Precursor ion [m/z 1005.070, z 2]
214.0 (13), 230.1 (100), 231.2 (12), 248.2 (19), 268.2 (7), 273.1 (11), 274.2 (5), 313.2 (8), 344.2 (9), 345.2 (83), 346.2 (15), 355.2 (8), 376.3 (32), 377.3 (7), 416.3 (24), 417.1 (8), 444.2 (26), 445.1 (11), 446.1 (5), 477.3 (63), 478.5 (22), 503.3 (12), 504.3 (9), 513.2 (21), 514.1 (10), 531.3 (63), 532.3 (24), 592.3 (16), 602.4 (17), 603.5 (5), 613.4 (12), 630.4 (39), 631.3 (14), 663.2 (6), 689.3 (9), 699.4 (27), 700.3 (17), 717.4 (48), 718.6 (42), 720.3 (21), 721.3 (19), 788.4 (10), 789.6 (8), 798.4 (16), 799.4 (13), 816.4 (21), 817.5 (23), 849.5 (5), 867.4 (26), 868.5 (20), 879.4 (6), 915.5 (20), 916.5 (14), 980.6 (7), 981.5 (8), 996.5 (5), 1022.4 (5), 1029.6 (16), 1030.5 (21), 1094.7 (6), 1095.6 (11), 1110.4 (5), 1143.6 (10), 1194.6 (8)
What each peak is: 376.3: y1 +K(+229.16), 477.3: y2 +T, 592.3: y3 +D, 663.2: y4 +A, 720.3: y5 +G, 867.4: y6 +F, 980.6: y7 +I, 1094.7: y8 +N, 345.2: b1 +(+229.16)-D, 444.2: b2 +V, 531.3: b3 +S, 630.4: b4 +V, 717.4: b5 +S, 816.4: b6 +V, 915.5: b7 +V, 1029.6: b8 +N, 849.5: y6-H2O, 513.2: b3-H2O, 699.4: b5-H2O, 798.4: b6-H2O, 416.3: a2, 503.3: a3, 602.4: a4, 689.3: a5, 788.4: a6, 377.3: y1 isotope, 478.5: y2 isotope, 514.1: b3-H2O isotope, 532.3: b3 isotope, 631.3: b4 isotope, 916.5: b7 isotope
Suggested sequence: (+229.16)-DVSVSVVNIFGADTK(+229.16) (99%)
PTMs: a TMT 6/10/11-plex tag on the N-terminus and a TMT 6/10/11-plex tag on K15
Molecular formula: C84[13C]8H151N19[15N]2O28
Intensity explained: 60%
Bond coverage: 14 of 14
Protein's organism: Mus musculus
Measured neutral mass: 2008.125 Da

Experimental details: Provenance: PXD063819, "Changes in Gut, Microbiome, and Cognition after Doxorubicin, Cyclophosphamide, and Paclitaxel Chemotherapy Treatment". The analysed material came from Mus musculus. Digestion: trypsin. MS instrument: Orbitrap Eclipse. Expect fragment mass errors of up to 0.5 m/z.